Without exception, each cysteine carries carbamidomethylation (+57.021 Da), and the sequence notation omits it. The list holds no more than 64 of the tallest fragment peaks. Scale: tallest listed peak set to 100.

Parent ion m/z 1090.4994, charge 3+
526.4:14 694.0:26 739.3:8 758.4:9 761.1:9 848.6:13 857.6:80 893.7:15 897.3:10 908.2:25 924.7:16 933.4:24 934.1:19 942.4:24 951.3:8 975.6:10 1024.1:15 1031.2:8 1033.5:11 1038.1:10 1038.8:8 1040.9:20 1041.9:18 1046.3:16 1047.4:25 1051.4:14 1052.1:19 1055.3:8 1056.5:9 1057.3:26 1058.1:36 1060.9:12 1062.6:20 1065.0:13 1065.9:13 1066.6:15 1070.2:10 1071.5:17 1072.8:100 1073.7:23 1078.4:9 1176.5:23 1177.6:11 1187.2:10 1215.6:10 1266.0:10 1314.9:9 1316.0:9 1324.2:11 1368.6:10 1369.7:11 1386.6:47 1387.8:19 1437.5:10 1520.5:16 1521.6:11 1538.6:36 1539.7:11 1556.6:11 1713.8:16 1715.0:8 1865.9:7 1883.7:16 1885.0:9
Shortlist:
1. RSNS[+79.9663]VDTGPSSSLSTPTEPLSPTSSLGEERN - 0.45
2. RS[+79.9663]NSVDTGPSSSLSTPTEPLSPTSSLGEERN - 0.45
Protein: Glycogen [starch] synthase, muscle (Gys1, Q9Z1E4); Protein positions: 708-738; Organism: Mus musculus; Precursor neutral mass: 3268.476 Da
Fragment matches, taking the likeliest candidate:
526.4 14 b5-H3PO4+
694.0 26 y13++
739.3 8 b6+
758.4 9 y14++
761.1 9 n/a
848.6 13 y16-H2O++
857.6 80 y16++
893.7 15 b18-H3PO4++
897.3 10 b8+
908.2 25 y17++
924.7 16 n/a
933.4 24 b18-H2O++
934.1 19 n/a
942.4 24 n/a
951.3 8 y18++
975.6 10 n/a
1024.1 15 n/a
1031.2 8 n/a
1033.5 11 n/a
1038.1 10 n/a
1038.8 8 n/a
1040.9 20 n/a
1041.9 18 n/a
1046.3 16 n/a
1047.4 25 b20++
1051.4 14 y20++
1052.1 19 n/a
1055.3 8 n/a
1056.5 9 n/a
1057.3 26 n/a
1058.1 36 parent-H3PO4+++
1060.9 12 n/a
1062.6 20 n/a
1065.0 13 n/a
1065.9 13 n/a
1066.6 15 n/a
1070.2 10 n/a
1071.5 17 y10-H2O+
1072.8 100 n/a
1073.7 23 n/a
1078.4 9 n/a
1176.5 23 y11+
1177.6 11 y11+ 13C
1187.2 10 y23++
1215.6 10 y24++
1266.0 10 y25++
1314.9 9 n/a
1316.0 9 n/a
1324.2 11 n/a
1368.6 10 b13+ or y13-H2O+
1369.7 11 y13-NH3+
1386.6 47 y13+
1387.8 19 y13+ 13C
1437.5 10 b14-H2O+
1520.5 16 b30-H3PO4++
1521.6 11 n/a
1538.6 36 b15-H2O+
1539.7 11 b15-H2O+ 13C
1556.6 11 b15+
1713.8 16 y16+
1715.0 8 y16+ 13C
1865.9 7 b18-H2O+
1883.7 16 b18+
1885.0 9 n/a

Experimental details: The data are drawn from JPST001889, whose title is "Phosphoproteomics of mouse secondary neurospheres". The biological material was derived from Mus musculus. Experimental condition: material: secondary neurospheres (neural stem cells). Peptides were generated by digestion with trypsin. These spectra were measured on LTQ Orbitrap. Low-resolution MS/MS; allow 0.5 m/z on fragment masses.